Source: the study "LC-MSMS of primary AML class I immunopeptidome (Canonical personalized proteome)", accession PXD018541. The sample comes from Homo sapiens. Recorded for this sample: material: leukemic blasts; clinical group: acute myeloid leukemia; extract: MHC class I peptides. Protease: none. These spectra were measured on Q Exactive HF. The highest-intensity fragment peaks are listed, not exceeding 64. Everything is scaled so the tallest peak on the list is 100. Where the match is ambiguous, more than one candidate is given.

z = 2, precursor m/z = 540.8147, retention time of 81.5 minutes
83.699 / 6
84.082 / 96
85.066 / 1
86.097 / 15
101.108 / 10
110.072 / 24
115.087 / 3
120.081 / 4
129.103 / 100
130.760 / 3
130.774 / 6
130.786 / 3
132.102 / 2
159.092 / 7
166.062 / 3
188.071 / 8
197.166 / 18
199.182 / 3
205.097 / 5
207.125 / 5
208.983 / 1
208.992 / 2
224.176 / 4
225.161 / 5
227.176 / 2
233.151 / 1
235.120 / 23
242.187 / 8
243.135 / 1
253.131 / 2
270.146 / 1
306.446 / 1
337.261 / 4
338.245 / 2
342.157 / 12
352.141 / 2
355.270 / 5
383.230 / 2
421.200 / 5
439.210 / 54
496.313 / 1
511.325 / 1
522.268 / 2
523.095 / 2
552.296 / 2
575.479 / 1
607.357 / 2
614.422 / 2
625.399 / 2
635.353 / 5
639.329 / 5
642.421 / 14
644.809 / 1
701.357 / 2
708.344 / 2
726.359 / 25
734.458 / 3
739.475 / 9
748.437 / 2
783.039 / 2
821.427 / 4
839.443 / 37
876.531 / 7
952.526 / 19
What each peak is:
* 205.097 = y1
* 342.157 = y2
* 439.210 = y3
* 552.296 = y4
* 639.329 = y5
* 726.359 = y6
* 839.443 = y7
* 952.526 = y8
* 242.187 = b2
* 355.270 = b3
* 642.421 = b6
* 739.475 = b7
* 876.531 = b8
* 421.200 = y3-18
* 708.344 = y6-18
* 821.427 = y7-18
* 224.176 = b2-18
* 225.161 = b2-17
* 337.261 = b3-18
* 338.245 = b3-17
* 511.325 = b5-18
* 625.399 = b6-17
* 101.108 = a1
* 614.422 = a6
* 199.182 = int(LL-28)
* 207.125 = int(PH-28)
* 227.176 = int(LL)
* 235.120 = int(PH)
* 84.082 = immonium K-17
* 86.097 = immonium L/I
* 110.072 = immonium H
* 159.092 = immonium W
Proposed peptide: KLLSSLPHW, very high
Mods: none
Formula: C52H81N13O12
Mass error: +1.9 ppm
Intensity explained: 68%
Backbone bonds with an ion: 8 of 8
Taxon: Homo sapiens
Order not shown by the fragments: none